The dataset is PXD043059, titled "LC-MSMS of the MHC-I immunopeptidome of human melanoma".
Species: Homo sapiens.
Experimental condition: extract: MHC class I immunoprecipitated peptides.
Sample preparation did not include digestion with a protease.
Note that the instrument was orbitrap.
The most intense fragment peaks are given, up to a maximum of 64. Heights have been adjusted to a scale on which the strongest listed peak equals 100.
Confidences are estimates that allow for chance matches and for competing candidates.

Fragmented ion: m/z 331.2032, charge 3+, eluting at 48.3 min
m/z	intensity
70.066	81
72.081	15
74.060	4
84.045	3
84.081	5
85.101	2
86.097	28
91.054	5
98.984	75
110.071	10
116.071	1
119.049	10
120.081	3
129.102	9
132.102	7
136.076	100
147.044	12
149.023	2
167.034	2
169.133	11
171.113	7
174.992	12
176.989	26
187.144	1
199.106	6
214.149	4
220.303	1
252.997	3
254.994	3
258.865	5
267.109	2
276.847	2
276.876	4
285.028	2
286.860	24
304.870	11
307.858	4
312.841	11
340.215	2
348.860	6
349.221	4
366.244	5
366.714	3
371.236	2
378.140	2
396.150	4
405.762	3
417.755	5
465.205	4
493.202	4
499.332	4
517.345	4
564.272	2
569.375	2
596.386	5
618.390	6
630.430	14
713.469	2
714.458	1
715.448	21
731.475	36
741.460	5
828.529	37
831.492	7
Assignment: YPTIRKTL, 0.98
Mods: none | Chemical formula: C46H78N12O12 | Monoisotopic mass: 990.5862 Da | Explained intensity: 50% | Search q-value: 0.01 | Organism: Homo sapiens | Residues the ladder does not order: R5-T7
Peak identities:
  70.066 Imm-P
  74.060 Imm-T
  84.081 Imm-K-17
  86.097 Imm-L/I
  132.102 y1
  136.076 Imm-Y
  171.113 internal-PT-28
  199.106 internal-PT
  276.847 y7^3
  366.244 y6^2
  405.762 y7-18^2
  499.332 y4-18
  517.345 y4
  596.386 internal-PTIRK
  630.430 y5
  713.469 y6-18
  731.475 y6
  828.529 y7